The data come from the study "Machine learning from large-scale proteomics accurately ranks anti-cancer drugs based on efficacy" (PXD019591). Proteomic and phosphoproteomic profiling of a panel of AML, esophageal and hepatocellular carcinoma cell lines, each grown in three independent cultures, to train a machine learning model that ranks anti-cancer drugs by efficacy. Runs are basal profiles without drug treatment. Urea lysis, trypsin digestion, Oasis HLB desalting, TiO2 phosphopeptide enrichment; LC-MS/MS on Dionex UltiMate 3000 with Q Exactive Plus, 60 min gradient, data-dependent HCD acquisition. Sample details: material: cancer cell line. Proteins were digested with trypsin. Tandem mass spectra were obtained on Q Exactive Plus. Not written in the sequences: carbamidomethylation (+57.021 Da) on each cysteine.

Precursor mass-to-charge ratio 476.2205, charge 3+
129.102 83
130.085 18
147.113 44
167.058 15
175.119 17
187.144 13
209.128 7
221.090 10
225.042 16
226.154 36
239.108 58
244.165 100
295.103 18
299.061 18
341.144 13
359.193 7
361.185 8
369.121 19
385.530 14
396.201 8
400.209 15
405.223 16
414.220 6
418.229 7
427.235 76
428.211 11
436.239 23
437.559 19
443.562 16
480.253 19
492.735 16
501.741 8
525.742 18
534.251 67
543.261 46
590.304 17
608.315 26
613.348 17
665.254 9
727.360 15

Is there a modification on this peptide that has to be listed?
Yes. To report: phosphorylation on T9.

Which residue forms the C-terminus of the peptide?
That is lysine (K).

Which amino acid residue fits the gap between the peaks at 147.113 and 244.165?
The separation is 97.052, consistent with proline (P) at residue mass 97.053.

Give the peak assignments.
129.102  y1-H2O+
130.085  y1-NH3+
147.113  y1+
226.154  y2-H2O+
244.165  y2+
361.185  y6-H3PO4++
428.211  b7-H2O++
443.562  parent-H3PO4+++
480.253  b4+
492.735  b8-H2O++
501.741  b8++
543.261  b9-H3PO4++
590.304  b5-H2O+
608.315  b5+
665.254  y5-NH3+
727.360  b6-H2O+

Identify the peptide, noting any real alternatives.
HTLQQHQET[Phospho]PK
ID confidence: very high, 99%

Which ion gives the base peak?
mz=244.165; ion=y2+; description=the last 2 residues (PK), charge 1+

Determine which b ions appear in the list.
b4, b5 and b8.